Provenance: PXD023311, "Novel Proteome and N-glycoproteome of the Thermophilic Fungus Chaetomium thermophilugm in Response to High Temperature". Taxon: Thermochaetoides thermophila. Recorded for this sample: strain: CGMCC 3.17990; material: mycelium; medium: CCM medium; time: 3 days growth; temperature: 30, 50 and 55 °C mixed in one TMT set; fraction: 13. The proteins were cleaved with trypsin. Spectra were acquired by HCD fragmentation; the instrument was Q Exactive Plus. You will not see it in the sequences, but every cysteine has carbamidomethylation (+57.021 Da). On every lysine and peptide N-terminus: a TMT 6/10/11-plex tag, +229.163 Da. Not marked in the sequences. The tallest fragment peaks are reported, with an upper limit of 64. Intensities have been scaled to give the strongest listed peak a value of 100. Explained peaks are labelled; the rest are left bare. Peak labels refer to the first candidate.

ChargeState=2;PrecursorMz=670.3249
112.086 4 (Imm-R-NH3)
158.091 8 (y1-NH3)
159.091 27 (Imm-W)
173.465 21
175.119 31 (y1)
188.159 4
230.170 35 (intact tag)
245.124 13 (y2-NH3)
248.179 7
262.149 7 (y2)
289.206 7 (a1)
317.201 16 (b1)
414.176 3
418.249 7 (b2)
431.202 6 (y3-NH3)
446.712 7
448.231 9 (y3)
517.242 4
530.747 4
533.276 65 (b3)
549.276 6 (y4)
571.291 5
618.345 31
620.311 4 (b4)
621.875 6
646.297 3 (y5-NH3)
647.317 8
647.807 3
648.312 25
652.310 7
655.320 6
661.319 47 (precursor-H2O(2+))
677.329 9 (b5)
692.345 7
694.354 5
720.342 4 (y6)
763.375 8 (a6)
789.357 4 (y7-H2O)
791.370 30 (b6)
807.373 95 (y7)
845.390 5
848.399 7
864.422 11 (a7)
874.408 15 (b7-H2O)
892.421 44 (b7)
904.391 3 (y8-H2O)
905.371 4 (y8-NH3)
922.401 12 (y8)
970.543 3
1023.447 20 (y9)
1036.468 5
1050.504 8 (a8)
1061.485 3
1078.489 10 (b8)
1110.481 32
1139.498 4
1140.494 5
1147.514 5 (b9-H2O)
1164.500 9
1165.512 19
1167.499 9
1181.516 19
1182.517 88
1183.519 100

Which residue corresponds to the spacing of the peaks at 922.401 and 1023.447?
The step is 101.046; threonine (T) has residue mass 101.048 and matches it.

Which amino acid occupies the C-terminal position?
R = arginine.

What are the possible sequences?
STDSGNTWSR
Assignment confidence: 0.99

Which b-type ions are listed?
b1, b2, b3, b4, b5, b6, b7 and b8.

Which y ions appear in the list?
y1, y2, y3, y4, y6, y7, y8 and y9.

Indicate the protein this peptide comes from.
CBM1 domain-containing protein (CTHT_0040730, G0SA22, Chaetomium thermophilum), residues 345 to 354.